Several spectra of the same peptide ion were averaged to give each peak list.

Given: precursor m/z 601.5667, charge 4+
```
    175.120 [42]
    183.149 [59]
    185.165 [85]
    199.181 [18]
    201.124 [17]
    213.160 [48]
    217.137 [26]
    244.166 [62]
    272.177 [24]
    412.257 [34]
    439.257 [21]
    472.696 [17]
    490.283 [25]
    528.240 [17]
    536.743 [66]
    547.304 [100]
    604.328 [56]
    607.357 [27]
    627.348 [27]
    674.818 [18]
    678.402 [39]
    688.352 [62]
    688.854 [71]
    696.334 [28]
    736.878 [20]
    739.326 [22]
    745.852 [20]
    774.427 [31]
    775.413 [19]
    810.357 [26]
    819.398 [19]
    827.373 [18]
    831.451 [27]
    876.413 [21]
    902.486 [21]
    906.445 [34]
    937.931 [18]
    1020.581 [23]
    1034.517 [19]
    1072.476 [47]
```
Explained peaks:
| m/z | ion |
|---|---|
| 244.166 | y_2 |
| 412.257 | y_4 |
| 627.348 | y_6 |
| 213.160 | b_2 |
| 674.818 | y_12-NH3^2 |
| 185.165 | a_2 |
Proposed sequence: VILPLLQNM[Oxidation]LCDPYFSQPAPK
Match confidence: good, 90%
Molecular formula: C111H175N25O30S2; Theoretical neutral mass: 2402.2378 Da; Matched intensity: 20%; Bonds covered: 4 of 20; Order taken from the database: V1-I2, L3-F15, S16-Q17, P18-A19, P20-K21

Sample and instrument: Species: Escherichia coli. Fragmentation was carried out by HCD.